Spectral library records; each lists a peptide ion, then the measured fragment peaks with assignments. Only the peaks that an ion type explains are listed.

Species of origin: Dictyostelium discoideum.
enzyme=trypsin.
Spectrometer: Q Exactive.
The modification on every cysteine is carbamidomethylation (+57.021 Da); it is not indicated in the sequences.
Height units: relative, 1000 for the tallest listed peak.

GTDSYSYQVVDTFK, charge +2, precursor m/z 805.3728
[
120.080 <128> = F immonium
131.081 <144> = a2
136.076 <409> = Y immonium
141.066 <134> = b2-H2O
147.111 <123> = y1
159.076 <228> = b2
203.067 <131> = int DS
223.107 <228> = int SY-CO
251.102 <216> = int SY
256.092 <325> = b3-H2O
274.099 <110> = b3
294.181 <216> = y2
343.124 <288> = b4-H2O
361.135 <378> = b4
395.227 <274> = y3
506.181 <132> = b5-H2O
510.259 <530> = y4
609.323 <492> = y5
708.389 <335> = y6
819.420 <240> = y7-NH3
836.445 <269> = y7
999.505 <388> = y8
1086.537 <1000> = y9
1249.612 <249> = y10
1336.642 <150> = y11
]
Certainty: near certain, 99%